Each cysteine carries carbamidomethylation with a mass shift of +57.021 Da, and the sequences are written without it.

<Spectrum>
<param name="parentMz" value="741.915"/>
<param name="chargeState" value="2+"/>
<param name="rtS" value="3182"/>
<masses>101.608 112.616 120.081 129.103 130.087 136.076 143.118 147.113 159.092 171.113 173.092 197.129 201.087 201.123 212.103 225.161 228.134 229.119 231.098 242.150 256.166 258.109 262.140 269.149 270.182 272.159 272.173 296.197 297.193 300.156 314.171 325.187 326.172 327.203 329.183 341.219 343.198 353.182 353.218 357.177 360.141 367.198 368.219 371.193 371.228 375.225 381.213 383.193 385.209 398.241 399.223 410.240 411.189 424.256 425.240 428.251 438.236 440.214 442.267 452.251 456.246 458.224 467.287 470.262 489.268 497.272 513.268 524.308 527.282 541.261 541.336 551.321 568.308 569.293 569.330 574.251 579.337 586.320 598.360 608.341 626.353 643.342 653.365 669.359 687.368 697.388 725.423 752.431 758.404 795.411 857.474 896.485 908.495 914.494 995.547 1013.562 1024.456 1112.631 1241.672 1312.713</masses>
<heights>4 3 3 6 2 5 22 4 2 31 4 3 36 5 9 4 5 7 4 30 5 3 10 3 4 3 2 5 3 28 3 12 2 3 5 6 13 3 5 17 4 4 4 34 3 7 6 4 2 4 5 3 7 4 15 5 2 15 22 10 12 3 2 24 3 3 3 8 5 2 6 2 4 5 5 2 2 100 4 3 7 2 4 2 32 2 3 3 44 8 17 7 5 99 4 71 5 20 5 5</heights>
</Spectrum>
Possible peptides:
- GIAEVVGVATPNIDK	99%
Molecular formula: C65H111N17O22 | Share of listed intensity explained: 79% | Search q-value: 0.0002 | Observed mass: 1481.815 Da | Residues whose order the peaks leave open: G1-I2
Fragment annotation: 129.10 [y1-H2O], 130.09 [y1-NH3], 143.12 [a2], 147.11 [y1], 171.11 [b2], 173.09 [internal AT], 201.09 [internal AE], 201.12 [internal EV-CO], 212.10 [internal PN], 228.13 [internal NI], 229.12 [internal EV], 242.15 [b3], 256.17 [internal VVG], 262.14 [y2], 272.16 [internal VAT], 300.16 [internal AEV], 314.17 [internal IAE], 325.19 [internal PNI], 327.20 [internal VGVA], 329.18 [internal GVAT], 343.20 [a4], 353.18 [b4-H2O], 371.19 [b4], 375.23 [y3], 385.21 [internal EVVG], 399.22 [internal AEVV], 440.21 [internal PNID], 442.27 [a5], 452.25 [b5-H2O], 470.26 [b5], 489.27 [y4], 541.34 [a6], 551.32 [b6-H2O], 568.31 [y5-H2O], 569.29 [y5-NH3], 569.33 [b6], 586.32 [y5], 598.36 [a7], 608.34 [b7-H2O], 626.35 [b7], 669.36 [y6-H2O], 687.37 [y6], 725.42 [b8], 758.40 [y7], 857.47 [y8], 896.49 [y9-H2O], 914.49 [y9], 995.55 [y10-H2O], 1013.56 [y10], 1112.63 [y11], 1241.67 [y12], 1312.71 [y13]

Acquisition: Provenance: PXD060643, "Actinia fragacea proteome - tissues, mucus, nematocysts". Species of origin: Actinia fragacea. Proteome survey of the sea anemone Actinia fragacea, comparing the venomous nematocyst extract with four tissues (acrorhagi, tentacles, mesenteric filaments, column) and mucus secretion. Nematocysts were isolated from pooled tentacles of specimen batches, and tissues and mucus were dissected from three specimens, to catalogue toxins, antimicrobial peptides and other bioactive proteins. Sample conditions: extract: SDT buffer protein extract, trypsin digest. The protease here was trypsin. Instrument: Q Exactive HF (fragmentation by HCD).